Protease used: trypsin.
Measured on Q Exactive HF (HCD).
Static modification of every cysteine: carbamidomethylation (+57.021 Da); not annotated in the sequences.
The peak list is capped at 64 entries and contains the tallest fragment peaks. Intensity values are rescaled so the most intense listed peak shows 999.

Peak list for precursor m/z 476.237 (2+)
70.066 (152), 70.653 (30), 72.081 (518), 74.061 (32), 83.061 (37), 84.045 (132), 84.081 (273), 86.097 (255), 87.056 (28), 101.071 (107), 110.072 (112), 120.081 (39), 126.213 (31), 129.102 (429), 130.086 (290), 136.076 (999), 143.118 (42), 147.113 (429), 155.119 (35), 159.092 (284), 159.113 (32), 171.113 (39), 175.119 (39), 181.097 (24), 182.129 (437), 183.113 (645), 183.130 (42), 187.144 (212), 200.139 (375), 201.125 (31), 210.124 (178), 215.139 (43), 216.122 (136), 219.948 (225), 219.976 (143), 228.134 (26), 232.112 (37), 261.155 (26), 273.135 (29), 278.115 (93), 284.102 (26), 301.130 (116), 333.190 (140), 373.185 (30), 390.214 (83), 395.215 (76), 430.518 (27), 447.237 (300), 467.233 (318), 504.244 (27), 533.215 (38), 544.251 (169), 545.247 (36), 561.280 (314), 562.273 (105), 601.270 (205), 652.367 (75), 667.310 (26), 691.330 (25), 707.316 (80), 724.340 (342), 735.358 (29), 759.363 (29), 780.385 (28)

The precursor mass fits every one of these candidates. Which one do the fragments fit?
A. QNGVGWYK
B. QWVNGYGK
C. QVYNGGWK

C, sequence QVYNGGWK.

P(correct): 99%
Assigned peaks: 72.08 [Imm-V], 84.05 [Imm-Q-NH3], 84.08 [Imm-K-NH3], 87.06 [Imm-N], 101.07 [a1], 129.10 [y1-H2O], 130.09 [y1-NH3], 136.08 [Imm-Y], 147.11 [y1], 159.09 [Imm-W], 200.14 [a2], 210.12 [b2-H2O], 228.13 [b2], 278.12 [int YN], 301.13 [int GGW], 333.19 [y2], 373.19 [b3-H2O], 390.21 [y3], 447.24 [y4], 467.23 [parent-H2O++], 544.25 [b5-H2O], 561.28 [y5], 601.27 [b6-H2O], 707.32 [y6-NH3], 724.34 [y6]